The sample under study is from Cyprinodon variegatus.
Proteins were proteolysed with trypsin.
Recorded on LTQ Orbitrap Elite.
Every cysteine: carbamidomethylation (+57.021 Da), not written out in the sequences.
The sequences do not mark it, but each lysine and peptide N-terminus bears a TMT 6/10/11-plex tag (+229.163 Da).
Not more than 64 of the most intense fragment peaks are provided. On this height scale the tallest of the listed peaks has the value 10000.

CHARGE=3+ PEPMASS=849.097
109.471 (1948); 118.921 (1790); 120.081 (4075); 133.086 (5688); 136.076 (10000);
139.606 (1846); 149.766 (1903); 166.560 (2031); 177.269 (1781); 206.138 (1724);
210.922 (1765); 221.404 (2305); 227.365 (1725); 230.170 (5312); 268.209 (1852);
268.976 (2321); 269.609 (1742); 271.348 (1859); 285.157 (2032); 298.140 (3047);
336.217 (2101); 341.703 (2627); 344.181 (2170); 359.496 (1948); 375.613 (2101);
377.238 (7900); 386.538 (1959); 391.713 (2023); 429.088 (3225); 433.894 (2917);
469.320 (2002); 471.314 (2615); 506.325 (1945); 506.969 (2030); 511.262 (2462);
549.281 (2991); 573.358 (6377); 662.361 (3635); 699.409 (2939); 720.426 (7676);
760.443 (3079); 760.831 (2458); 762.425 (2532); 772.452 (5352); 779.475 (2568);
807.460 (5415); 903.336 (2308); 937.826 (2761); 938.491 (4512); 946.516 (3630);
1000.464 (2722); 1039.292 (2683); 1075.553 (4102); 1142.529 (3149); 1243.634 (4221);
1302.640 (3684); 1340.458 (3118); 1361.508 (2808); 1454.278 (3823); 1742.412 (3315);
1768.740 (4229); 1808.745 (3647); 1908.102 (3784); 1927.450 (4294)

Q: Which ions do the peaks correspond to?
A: 549.281 -> y4+ | 662.361 -> y5+ | 946.516 -> y8+ | 1075.553 -> y9+ | 1243.634 -> y11+ | 377.238 -> b1+ | 573.358 -> b3+ | 720.426 -> b4+ | 807.460 -> b5+ | 938.491 -> b6+ | 1302.640 -> b9+ | 285.157 -> int(NAV) | 298.140 -> int(PAE) | 120.081 -> imm F | 136.076 -> imm Y | 230.170 -> tag ion

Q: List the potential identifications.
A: FPVFSMSYNPAENAVLLCTR
Posterior probability: 0.99

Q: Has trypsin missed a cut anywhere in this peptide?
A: It has none.